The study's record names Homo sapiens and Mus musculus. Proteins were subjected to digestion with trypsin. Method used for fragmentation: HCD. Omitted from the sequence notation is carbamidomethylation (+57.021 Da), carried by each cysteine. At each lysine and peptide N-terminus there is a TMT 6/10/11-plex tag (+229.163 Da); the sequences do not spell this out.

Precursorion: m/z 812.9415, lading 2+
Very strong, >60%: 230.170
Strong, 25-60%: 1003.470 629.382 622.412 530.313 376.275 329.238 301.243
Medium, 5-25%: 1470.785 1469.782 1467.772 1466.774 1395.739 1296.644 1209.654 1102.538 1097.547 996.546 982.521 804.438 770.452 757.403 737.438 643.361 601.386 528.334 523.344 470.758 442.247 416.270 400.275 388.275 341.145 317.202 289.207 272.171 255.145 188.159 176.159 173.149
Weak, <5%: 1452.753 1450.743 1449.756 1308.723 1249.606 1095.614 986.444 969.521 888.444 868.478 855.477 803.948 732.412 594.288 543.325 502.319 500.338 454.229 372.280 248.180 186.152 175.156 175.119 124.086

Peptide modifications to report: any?
No reportable modification.

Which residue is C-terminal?
That is lysine (K).

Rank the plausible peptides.
VAQDNMDVFK - almost certain

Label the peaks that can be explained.
  230.170 tag ion
  301.243 a1
  329.238 b1
  372.280 a2
  376.275 y1
  400.275 b2
  500.338 a3
  523.344 y2
  528.334 b3
  622.412 y3
  643.361 b4
  737.438 y4
  757.403 b5
  868.478 y5
  888.444 b6
  982.521 y6
  986.444 b7-NH3
  1003.470 b7
  1097.547 y7
  1102.538 b8
  1249.606 b9
  1296.644 y9

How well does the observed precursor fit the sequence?
We calculate m/z 812.9421, so the error is -0.7 ppm.

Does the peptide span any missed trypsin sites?
None were missed.

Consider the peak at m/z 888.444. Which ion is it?
The annotation at m/z 888.444 is b6, which stands for the first 6 residues (VAQDNM), charge 1+.